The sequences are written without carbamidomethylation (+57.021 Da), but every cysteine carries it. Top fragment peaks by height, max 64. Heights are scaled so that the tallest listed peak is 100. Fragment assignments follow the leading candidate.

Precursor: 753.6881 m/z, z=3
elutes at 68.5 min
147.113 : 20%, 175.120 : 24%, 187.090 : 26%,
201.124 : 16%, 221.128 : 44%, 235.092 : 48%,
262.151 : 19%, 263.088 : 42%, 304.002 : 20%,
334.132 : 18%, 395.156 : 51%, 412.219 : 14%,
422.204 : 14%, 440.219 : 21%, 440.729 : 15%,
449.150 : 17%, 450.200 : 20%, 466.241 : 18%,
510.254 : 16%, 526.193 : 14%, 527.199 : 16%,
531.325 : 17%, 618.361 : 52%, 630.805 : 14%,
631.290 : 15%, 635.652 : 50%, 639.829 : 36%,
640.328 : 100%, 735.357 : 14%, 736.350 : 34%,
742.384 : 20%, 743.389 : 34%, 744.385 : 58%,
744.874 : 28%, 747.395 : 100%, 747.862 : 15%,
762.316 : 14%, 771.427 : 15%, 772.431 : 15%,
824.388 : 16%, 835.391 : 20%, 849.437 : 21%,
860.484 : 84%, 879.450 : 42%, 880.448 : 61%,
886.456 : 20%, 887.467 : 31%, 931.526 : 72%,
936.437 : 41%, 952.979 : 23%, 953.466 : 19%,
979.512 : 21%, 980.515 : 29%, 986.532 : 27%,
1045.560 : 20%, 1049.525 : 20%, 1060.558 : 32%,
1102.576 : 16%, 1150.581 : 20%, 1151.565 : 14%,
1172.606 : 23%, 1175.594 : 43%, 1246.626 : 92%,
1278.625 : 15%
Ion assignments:
- y1, 147.113
- y6, 736.350
- y7, 849.437
- y9, 1045.560
- y10, 1102.576
- y8-NH3^2, 466.241
Sequence: QM[Oxidation]NM[Oxidation]SPPPGNAGPVIMSIEEK
P(correct): 90%
Error: +1.9 ppm
Source protein: Polyadenylate-binding protein 2 (PABPN1, Q28165)
Residues: 146-166
Stretches of unproven order: Q1-A11, P13-V14, M16-E20

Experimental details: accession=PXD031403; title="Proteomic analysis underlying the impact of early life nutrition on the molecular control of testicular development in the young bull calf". Organism(s): Bos taurus. Sample conditions: material: testes parenchyma. Protease: trypsin. Acquired on Q Exactive with HCD.